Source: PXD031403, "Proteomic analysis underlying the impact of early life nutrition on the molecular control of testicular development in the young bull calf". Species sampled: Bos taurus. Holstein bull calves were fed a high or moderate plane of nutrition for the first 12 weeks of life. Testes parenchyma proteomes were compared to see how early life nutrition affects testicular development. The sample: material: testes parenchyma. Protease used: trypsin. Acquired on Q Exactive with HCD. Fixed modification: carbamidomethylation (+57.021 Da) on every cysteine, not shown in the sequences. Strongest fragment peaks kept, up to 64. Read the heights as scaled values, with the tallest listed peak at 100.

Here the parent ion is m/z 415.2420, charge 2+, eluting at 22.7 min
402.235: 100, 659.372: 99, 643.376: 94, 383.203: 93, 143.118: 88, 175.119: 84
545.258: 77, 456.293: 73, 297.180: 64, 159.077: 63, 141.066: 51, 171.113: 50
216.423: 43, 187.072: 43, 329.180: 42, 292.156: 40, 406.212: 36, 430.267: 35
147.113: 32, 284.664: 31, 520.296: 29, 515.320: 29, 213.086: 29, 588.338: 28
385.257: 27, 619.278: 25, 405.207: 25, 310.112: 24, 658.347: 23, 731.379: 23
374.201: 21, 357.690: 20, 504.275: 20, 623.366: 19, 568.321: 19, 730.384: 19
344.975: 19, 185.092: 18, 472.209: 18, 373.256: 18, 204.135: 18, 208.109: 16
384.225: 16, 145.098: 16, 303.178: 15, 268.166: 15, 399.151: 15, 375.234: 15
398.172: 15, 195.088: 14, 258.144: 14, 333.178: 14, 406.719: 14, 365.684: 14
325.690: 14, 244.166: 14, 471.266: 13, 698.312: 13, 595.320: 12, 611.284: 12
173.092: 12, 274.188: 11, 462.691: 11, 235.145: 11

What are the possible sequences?
* AVASAPSVK (confidence 99%)

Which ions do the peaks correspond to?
{"a2": 143.118, "y1": 147.113, "b2": 171.113, "b4": 329.180, "y4": 430.267, "y6": 588.338, "y7": 659.372}

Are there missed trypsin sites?
None.

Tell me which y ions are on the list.
y1, y4, y6 and y7.

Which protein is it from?
Protein scribble homolog (SCRIB, A0A3Q1LUY1), residues 685 to 693.